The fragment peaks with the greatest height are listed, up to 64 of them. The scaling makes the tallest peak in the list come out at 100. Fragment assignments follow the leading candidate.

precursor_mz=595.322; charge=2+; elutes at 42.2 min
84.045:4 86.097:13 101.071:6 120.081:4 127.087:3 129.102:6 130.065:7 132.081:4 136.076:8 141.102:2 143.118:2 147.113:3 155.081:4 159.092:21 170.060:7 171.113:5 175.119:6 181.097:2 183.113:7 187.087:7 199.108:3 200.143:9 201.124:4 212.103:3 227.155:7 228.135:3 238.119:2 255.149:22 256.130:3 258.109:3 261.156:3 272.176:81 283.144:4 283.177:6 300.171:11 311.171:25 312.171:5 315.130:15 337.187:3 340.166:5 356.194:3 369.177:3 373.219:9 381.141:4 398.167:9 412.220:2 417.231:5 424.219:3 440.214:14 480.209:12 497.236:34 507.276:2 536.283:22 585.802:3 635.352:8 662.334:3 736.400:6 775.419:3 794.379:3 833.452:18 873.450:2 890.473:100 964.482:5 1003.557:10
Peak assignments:
y_1: 175.12
y_3: 373.22
y_4: 536.28
y_5: 635.35
y_6: 736.40
y_7: 833.45
y_7++: 417.23
y_8: 890.47
y_9: 1003.56
b_2: 300.17
y_3-NH3: 356.19
y_8-NH3: 873.45
a_2: 272.18
int GP-CO: 127.09
int IG-CO: 143.12
int GP: 155.08
int IG: 171.11
int PT-H2O: 181.10
int TV-H2O: 183.11
int PT: 199.11
int TV: 201.12
int GPT-H2O: 238.12
int GPT: 256.13
immonium L/I: 86.10
immonium Y: 136.08
immonium W: 159.09
Call: WIGPTVYPTR [almost certain]
PTMs: none | Calculated mass: 1188.6291 Da | Share of listed intensity explained: 58% | Backbone bonds with an ion: 8 of 9 | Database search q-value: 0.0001 | Protein's organism: Synechocystis sp. | Order taken from the database: P8-T9

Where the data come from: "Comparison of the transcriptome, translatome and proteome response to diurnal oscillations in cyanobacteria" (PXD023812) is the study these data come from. This one is from Synechocystis sp. PCC 6803 substr. GT-I. The sample: strain: PCC 6803 substrain GT-I; material: cells; medium: BG-11; setting: turbidostat photobioreactor, artificial day-night light regime, 7% CO2. Digestion: trypsin. Instrument: Q Exactive HF (fragmentation by HCD).